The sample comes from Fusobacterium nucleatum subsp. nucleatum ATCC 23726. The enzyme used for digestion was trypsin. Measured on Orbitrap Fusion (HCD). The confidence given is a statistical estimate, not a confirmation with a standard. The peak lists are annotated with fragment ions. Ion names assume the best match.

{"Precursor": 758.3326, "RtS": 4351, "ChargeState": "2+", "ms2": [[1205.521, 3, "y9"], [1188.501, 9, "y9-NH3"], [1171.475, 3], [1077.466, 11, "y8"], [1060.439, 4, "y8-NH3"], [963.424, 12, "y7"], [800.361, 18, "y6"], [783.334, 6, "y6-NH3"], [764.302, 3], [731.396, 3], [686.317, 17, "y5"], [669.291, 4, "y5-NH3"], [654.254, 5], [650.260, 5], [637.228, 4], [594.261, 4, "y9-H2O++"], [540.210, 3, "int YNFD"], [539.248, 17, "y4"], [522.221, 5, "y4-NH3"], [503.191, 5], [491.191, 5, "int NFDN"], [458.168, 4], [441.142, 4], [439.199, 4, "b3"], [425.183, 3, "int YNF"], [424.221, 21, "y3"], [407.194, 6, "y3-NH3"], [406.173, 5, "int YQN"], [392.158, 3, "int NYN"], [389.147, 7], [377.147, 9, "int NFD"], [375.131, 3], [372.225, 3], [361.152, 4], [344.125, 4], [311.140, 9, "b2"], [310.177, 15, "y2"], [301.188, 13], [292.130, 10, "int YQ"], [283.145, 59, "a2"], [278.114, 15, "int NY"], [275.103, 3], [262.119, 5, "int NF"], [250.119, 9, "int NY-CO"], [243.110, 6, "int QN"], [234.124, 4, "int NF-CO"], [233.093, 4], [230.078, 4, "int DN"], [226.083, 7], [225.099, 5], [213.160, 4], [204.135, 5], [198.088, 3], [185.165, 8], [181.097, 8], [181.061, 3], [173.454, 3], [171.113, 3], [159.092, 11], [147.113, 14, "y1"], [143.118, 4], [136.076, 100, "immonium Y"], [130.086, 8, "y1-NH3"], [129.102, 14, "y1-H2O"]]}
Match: FYQNYNFDNYK - 99%
PTMs: none
Calculated mass: 1514.6466 Da
Intensity explained: 76%
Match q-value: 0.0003
From protein: 8-amino-7-oxononanoate synthase (bioF, D5RDM5)
Organism: Fusobacterium nucleatum
Order not shown by the fragments: F1-Y2